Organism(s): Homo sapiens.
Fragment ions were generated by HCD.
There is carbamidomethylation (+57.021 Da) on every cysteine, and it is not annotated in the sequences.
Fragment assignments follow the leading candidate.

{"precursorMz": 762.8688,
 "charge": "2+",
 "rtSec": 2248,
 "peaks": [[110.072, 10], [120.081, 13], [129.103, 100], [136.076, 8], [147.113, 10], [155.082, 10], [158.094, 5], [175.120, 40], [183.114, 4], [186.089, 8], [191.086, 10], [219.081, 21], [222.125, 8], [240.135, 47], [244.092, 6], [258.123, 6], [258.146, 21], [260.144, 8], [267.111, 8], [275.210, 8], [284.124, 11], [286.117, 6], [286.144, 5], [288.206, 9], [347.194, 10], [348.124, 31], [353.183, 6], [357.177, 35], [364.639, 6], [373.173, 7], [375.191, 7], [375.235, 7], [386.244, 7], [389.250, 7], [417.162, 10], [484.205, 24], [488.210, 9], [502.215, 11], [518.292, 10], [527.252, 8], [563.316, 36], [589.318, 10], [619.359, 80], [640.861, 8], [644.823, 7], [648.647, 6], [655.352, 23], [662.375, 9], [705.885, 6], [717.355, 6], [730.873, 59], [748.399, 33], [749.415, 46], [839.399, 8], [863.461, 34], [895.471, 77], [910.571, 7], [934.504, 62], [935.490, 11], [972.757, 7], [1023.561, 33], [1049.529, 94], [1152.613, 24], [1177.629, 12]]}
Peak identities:
175.120  y1
288.206  y2
375.235  y3
563.316  y5
662.375  y6
749.415  y7
863.461  y8
934.504  y9
1049.529  y10
1177.629  y11
589.318  y11 2+
219.081  b2
348.124  b3
158.094  y1-NH3
644.823  y12-H2O 2+
155.082  b2-CH4SO
284.124  b3-CH4SO
527.252  b5-CH4SO
191.086  a2
730.873  precursor-CH4SO 2+
375.191  int SVTS
Matches:
1. M(+15.99)AEKDANSVTSSLR: 0.99
Molecular formula: C60H105N19O25S | Calculated monoisotopic mass: 1523.7250 Da | Mass error: -1.3 ppm | Explained intensity: 41% | Backbone bonds with an ion: 11 of 13 | Measured neutral mass: 1523.723 Da | Order not fixed by the main ion series: M1-A2, T10-S11
Looks chimeric with: DEKEKFEPTVFR (2+), giving b3 373.173, b4 502.215, y5 619.359, y6 748.399, y7 895.471, y8 1023.561, y9 1152.613